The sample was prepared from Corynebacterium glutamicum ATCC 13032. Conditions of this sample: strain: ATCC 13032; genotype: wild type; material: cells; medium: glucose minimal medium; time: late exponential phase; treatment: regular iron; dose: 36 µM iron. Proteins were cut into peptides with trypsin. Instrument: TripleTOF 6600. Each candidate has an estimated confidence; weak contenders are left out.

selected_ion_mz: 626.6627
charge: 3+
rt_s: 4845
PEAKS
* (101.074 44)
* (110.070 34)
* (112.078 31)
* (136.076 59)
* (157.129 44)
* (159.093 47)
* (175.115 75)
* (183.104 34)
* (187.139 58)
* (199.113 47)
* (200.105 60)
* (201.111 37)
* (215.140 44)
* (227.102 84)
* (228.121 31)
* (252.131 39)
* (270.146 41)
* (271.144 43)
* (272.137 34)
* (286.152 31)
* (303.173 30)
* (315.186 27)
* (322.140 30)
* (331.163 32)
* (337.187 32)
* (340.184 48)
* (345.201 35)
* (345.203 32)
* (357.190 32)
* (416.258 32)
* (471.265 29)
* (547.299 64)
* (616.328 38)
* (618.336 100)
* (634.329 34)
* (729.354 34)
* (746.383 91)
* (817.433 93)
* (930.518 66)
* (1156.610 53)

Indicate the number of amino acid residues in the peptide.
Its length is 17 residues.

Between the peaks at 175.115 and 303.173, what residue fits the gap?
Subtraction gives 128.058, which matches the residue mass of glutamine (Q) (128.059).

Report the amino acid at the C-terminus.
R, that is, arginine.

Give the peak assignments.
175.115 y1, 303.173 y2, 416.258 y3, 547.299 y4, 618.336 y5, 746.383 y6, 817.433 y7, 930.518 y8, 1156.610 y10, 286.152 y2-17, 270.146 b3-18, 322.140 int. SYA, 340.184 int. PEI, 136.076 immonium Y

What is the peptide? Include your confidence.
{"ISSLSYAPEIAQAMLQR": "secure"}

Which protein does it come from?
Membrane protease subunits, stomatin/prohibitin homologs (Cgl2836, Q8NLV0), residues 240 to 256.

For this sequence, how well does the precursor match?
Calc. m/z 626.6645, error -2.9 ppm.